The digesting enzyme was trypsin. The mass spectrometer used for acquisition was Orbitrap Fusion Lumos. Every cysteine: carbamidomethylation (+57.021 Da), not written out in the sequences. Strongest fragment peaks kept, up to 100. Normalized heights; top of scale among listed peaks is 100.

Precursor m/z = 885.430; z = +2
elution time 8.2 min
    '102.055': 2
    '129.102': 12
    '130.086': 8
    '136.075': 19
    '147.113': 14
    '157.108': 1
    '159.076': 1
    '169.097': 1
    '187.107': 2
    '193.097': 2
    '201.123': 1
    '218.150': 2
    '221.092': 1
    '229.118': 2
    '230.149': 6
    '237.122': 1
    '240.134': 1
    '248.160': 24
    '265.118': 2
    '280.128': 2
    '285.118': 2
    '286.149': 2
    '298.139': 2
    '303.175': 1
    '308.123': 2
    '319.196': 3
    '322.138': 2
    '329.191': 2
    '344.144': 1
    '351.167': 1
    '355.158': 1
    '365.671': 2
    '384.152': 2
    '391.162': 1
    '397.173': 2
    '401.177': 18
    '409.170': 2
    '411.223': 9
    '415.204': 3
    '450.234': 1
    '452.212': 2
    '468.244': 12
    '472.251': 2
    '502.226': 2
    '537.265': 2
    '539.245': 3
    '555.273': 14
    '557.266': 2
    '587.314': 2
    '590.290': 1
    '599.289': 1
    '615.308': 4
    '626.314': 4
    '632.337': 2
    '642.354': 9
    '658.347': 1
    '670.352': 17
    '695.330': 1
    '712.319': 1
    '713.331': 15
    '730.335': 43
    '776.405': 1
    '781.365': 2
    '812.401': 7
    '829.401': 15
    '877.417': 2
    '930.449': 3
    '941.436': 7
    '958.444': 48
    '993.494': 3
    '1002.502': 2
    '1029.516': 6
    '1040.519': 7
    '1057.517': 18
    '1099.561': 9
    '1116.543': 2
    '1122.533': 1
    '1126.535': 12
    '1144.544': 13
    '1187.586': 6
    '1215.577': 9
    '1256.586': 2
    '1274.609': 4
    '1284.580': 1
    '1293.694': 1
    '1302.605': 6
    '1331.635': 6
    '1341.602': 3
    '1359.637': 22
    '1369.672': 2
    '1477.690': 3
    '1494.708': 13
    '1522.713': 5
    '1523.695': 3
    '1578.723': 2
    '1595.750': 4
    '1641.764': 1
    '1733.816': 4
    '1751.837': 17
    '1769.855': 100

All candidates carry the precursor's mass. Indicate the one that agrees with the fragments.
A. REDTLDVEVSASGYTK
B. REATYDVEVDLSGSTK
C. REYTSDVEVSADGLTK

Option A. Number of matched b and y ions: 22 for A, 5 for B and 4 for C.

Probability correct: 99%
Annotation: 102.055 E immonium, 129.102 y1-H2O, 130.086 y1-NH3, 136.075 Y immonium, 147.113 y1, 159.076 internal SA, 169.097 internal VS-H2O, 187.107 internal VS, 193.097 internal GY-CO, 201.123 internal LD-CO, 221.092 internal GY, 229.118 internal LD, 230.149 y2-H2O, 237.122 internal YT-CO, 248.160 y2, 265.118 internal YT, 286.149 b2, 308.123 internal SGY, 322.138 internal GYT, 344.144 internal DVE, 384.152 b3-NH3, 401.177 b3, 409.170 internal SGYT, 411.223 y3, 450.234 y4-H2O, 468.244 y4, 502.226 b4, 537.265 y5-H2O, 555.273 y5, 587.314 a5, 599.289 b11-H2O++, 615.308 b5, 626.314 y6, 695.330 y7-H2O, 712.319 b6-H2O, 730.335 b6, 812.401 y8, 829.401 b7, 930.449 a8, 958.444 b8, 1029.516 a9, 1040.519 y10, 1057.517 b9, 1116.543 a10, 1126.535 b10-H2O, 1144.544 b10, 1187.586 a11, 1215.577 b11, 1302.605 b12, 1331.635 a13, 1359.637 b13, 1369.672 y13, 1494.708 a14, 1522.713 b14, 1595.750 y15-H2O, 1769.855 precursor